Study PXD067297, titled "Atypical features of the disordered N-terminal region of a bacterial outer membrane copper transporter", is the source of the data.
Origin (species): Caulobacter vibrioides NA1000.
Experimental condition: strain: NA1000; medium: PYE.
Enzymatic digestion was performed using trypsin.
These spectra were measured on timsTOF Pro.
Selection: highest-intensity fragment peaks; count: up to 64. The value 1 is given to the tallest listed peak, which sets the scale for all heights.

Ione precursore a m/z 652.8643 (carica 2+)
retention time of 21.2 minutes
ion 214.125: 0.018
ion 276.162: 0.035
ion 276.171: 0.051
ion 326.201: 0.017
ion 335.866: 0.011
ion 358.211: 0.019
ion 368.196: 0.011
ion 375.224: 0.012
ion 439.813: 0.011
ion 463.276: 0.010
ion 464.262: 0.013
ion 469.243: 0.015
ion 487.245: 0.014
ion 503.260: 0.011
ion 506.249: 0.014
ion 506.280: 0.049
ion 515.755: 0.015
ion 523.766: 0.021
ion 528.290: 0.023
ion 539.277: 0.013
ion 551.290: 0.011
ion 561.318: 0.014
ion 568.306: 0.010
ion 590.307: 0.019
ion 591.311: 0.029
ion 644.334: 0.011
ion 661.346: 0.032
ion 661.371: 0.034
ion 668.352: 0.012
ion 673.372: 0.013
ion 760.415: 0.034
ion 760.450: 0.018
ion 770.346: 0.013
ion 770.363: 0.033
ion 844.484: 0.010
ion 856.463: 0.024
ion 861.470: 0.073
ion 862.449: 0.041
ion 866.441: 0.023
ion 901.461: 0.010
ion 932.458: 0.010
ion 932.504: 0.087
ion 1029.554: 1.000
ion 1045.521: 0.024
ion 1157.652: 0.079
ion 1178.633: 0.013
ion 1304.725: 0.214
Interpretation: FKPATVAQSDLK
Estimated probability: 99%
Mods: none
Molecular formula: C59H97N15O18
Monoisotopic mass: 1303.7136 Da
Error: +0.3 ppm
Explained intensity: 76%
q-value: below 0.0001
Organism: Caulobacter vibrioides
Observed mass: 1303.714 Da
Order not fixed by the main ion series: Q8-S9, L11-K12
Fragment ions: 1029.554 is y10 | 1304.725 is precursor | 932.504 is y9 | 1157.652 is y11 | 861.470 is y8 | 276.171 is b2 | 506.280 is y10-H2O++ | 760.415 is y7 | 661.346 is y6 | 1045.521 is b10 | 528.290 is b5-NH3 | 358.211 is b7++ | 590.307 is y5 | 375.224 is y3 | 644.334 is y6-NH3 | 568.306 is internal-PATVAQ